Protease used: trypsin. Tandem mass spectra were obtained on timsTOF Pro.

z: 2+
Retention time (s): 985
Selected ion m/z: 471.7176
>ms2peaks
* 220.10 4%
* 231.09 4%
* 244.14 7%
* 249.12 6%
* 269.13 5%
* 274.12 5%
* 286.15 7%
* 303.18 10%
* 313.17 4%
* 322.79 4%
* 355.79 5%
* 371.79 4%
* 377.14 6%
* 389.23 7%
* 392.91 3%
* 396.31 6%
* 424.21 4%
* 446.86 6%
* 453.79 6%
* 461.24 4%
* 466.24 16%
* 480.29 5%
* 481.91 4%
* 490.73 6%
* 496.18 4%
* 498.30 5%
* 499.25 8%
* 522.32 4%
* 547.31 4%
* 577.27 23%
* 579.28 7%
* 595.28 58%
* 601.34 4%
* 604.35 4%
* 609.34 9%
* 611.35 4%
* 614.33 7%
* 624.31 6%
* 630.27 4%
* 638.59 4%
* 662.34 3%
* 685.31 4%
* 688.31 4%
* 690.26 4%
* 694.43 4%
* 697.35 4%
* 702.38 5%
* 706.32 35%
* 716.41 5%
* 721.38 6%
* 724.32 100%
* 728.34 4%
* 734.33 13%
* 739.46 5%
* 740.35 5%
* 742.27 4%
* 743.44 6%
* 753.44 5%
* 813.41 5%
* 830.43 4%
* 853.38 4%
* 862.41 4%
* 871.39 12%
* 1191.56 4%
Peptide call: AFEEYQR
Estimated confidence: 99%
Mods: none | Formula: C42H59N11O14 | Theoretical neutral mass: 941.4243 Da | Share of listed intensity explained: 49% | Bonds covered: 5 of 6 | Precursor neutral mass: 941.421 Da | Order not shown by the fragments: Q6-R7
Interpreted peaks: 286.15 (y_2-NH3+), 303.18 (y_2+), 466.24 (y_3+), 577.27 (y_4-H2O+), 595.28 (y_4+), 706.32 (y_5-H2O+), 724.32 (y_5+), 853.38 (y_6-H2O+), 871.39 (y_6+)